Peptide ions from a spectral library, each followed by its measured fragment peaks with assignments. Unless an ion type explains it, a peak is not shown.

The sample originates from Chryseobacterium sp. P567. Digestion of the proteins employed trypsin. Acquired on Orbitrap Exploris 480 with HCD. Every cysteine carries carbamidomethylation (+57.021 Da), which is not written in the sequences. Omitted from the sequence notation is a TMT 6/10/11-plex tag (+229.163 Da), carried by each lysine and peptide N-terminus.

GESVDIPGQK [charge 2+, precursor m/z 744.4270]
230.170	30	cleaved tag
287.192	4	b(1)
376.276	15	y(1)
388.239	5	a(2)
416.234	12	b(2)
475.271	3	a(3)
503.264	9	b(3)
504.335	4	y(2)
561.355	5	y(3)
574.339	5	a(4)
602.334	8	b(4)
658.408	85	y(4)
717.361	100	b(5)
735.422	8	p-H2O++
771.491	32	y(5)
802.449	5	a(6)
830.444	40	b(6)
886.518	10	y(6)
927.497	2	b(7)
984.520	3	b(8)
985.592	3	y(7)
1072.619	7	y(8)
1084.580	1	a(9)
1112.578	4	b(9)
1201.658	2	y(9)
Assignment confidence: high

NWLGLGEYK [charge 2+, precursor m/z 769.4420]
230.170	100	cleaved tag
316.219	16	a(1)
344.213	84	b(1)
376.276	41	y(1)
502.298	39	a(2)
530.293	74	b(2)
539.339	43	y(2)
615.381	10	a(3)
643.377	50	b(3)
668.381	12	y(3)
700.398	43	b(4)
725.403	53	y(4)
760.437	9	p-H2O++
760.930	33	p-NH3++
785.486	13	a(5)
813.482	27	b(5)
838.486	19	y(5)
870.503	13	b(6)
895.508	96	y(6)
971.551	7	a(7)
999.546	28	b(7)
1008.592	43	y(7)
1162.612	10	b(8)
1194.672	26	y(8)
Assignment confidence: high

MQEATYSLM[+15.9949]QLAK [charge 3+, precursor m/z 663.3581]
136.076	58	immonium Y
230.170	31	cleaved tag
276.101	13	int M[+15.9949]Q
376.276	53	y(1)
389.184	9	int LM[+15.9949]Q
447.313	100	y(2)
560.397	41	y(3)
618.311	16	b(3)
671.430	13	y(4)-NH3
688.455	26	y(4)
689.349	29	b(4)
771.495	12	y(5)-CH4SO
772.386	18	b(5)-H2O
790.395	37	b(5)
935.449	7	b(6)-H2O
953.458	17	b(6)
1022.480	25	b(7)-H2O
1040.491	28	b(7)
1135.564	8	b(8)-H2O
1153.576	7	b(8)
Assignment confidence: high